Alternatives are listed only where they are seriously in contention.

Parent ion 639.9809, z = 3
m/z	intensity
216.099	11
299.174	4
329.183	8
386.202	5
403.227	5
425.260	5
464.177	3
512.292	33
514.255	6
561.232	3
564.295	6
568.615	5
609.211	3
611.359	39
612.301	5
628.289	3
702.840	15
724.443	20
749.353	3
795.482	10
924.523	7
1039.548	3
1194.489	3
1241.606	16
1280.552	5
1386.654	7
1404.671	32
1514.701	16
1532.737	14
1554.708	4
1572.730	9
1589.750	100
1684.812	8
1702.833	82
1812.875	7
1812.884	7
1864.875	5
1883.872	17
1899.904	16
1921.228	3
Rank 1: SQLGQYDSDEAIVSHLR
Assignment confidence: 0.99
Modifications: none; Monoisotopic mass: 1916.9228 Da; Bond coverage: 12 of 16; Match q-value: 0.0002; Protein: Phospholipid/glycerol acyltransferase (Amuc_0593, B2UPF3); Taxon: Akkermansia muciniphila; Termini: one end was not made by the enzyme; Stretches of unproven order: S1-Q2, D7-S8, H15-R17
Explained peaks:
216.099	11	b2
299.174	4	?
329.183	8	b3
386.202	5	b4
403.227	5	?
425.260	5	y3
464.177	3	int GQYD
512.292	33	y4
514.255	6	b5
561.232	3	?
564.295	6	?
568.615	5	?
609.211	3	?
611.359	39	y5
612.301	5	y11-H2O^2
628.289	3	?
702.840	15	y12^2
724.443	20	y6
749.353	3	?
795.482	10	y7
924.523	7	y8
1039.548	3	y9
1194.489	3	b11
1241.606	16	y11
1280.552	5	?
1386.654	7	y12-H2O
1404.671	32	y12
1514.701	16	?
1532.737	14	y13
1554.708	4	?
1572.730	9	y14-NH3
1589.750	100	y14
1684.812	8	y15-H2O
1702.833	82	y15
1812.875	7	?
1812.884	7	y16-H2O
1864.875	5	?
1883.872	17	?
1899.904	16	?
1921.228	3	?

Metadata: The sample comes from Akkermansia muciniphila ATCC BAA-835. Sample details: strain: ATCC BAA-835; treatment: monoculture; medium: BHI base medium; material: cell pellet; time: 24 h. Protein cleavage by trypsin. Instrument: timsTOF Pro.